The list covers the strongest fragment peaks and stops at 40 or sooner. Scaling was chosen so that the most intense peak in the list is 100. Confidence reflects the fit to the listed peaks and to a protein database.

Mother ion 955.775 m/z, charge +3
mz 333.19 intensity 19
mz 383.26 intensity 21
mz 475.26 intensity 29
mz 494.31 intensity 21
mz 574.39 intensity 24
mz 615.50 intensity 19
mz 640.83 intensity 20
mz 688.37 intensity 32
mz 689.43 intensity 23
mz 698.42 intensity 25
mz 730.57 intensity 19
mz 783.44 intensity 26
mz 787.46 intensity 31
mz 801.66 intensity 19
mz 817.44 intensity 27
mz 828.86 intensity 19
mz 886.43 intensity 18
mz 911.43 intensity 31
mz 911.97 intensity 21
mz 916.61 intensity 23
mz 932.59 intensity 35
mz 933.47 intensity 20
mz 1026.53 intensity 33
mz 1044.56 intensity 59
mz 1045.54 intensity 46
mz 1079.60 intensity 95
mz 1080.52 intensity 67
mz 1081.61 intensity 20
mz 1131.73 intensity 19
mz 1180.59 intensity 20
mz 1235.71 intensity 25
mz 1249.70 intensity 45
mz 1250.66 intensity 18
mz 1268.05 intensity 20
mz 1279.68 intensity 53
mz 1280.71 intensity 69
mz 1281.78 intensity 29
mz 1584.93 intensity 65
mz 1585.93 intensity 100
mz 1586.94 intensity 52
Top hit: DSSAHTVTSGTPDEGSSGIFDSGVVAAGEK
Confidence: 0.90
Formula: C118H185N33O50 | Explained intensity: 49% | Bonds covered: 10 of 29 | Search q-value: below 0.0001 | Source protein: Blue (Type 1) copper domain protein (Nmar_1637, A9A1L8) | Measured neutral mass: 2864.303 Da
Marked peaks: 475.26 y5, 574.39 y6, 730.57 y8, 817.44 y9, 932.59 y10, 1079.60 y11, 1249.70 y13, 911.43 y19++, 698.42 b7, 886.43 b9, 1044.56 b11, 1279.68 y27-H2O++, 1026.53 b11-H2O, 333.19 y3 or a4, 933.47 y10 13C, 1045.54 b11 13C, 1080.52 y11 13C, 1250.66 y13 13C

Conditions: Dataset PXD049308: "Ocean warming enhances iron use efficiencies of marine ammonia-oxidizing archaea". Species sampled: Nitrosopumilus maritimus SCM1. Experimental condition: strain: SCM1; material: whole cells; medium: trace metal clean medium with 1 mM ammonia. Cleavage enzyme: trypsin. Which instrument? Orbitrap Fusion. Expect fragment mass errors of up to 0.5 m/z.